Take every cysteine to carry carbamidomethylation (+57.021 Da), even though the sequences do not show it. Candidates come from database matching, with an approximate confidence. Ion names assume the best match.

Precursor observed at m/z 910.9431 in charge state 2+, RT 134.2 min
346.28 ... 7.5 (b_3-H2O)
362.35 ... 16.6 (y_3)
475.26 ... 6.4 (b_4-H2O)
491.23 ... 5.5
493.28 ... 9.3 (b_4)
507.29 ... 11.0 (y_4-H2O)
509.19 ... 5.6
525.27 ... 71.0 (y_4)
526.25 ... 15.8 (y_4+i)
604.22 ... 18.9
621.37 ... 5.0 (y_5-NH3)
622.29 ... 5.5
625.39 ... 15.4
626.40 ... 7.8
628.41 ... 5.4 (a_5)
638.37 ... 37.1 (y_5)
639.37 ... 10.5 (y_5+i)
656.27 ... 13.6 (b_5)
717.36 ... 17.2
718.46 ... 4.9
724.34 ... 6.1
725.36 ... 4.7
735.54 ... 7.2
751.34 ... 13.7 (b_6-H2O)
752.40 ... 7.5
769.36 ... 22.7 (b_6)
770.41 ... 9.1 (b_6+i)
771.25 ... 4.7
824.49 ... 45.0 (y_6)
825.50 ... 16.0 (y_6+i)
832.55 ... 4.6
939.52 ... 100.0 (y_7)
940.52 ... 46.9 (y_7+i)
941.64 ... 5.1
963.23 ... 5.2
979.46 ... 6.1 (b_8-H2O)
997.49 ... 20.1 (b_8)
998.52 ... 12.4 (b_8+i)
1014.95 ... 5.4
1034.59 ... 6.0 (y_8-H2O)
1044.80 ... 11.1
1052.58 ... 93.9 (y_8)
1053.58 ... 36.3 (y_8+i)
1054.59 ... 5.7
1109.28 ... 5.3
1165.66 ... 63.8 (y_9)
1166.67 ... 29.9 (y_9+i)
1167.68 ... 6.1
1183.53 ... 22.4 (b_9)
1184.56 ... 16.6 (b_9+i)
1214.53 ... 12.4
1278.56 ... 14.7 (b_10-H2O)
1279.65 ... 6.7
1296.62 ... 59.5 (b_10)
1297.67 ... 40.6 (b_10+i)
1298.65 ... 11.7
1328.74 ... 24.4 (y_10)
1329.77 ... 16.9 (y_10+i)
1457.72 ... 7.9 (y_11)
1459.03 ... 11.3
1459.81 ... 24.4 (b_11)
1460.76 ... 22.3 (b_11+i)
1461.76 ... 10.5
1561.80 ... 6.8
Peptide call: FSEEYLLDWLYTNK
Confidence in the match: 99%
Modifications: none; Error: +2.6 ppm; Intensity explained: 82%; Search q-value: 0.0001; Taxon: Bdellovibrio bacteriovorus; Order taken from the database: F1-E3, T12-K14

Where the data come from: Sample details: organism: Bdellovibrio bacteriovorus; material: cells; extract: sucrose gradient top fraction (soluble cytosolic proteins); method: LTQ Orbitrap Velos, CID, 120 min stepped gradient. Proteins were subjected to digestion with trypsin. For these spectra the fragmentation method was CID. Fragment m/z values are accurate only to about 0.5.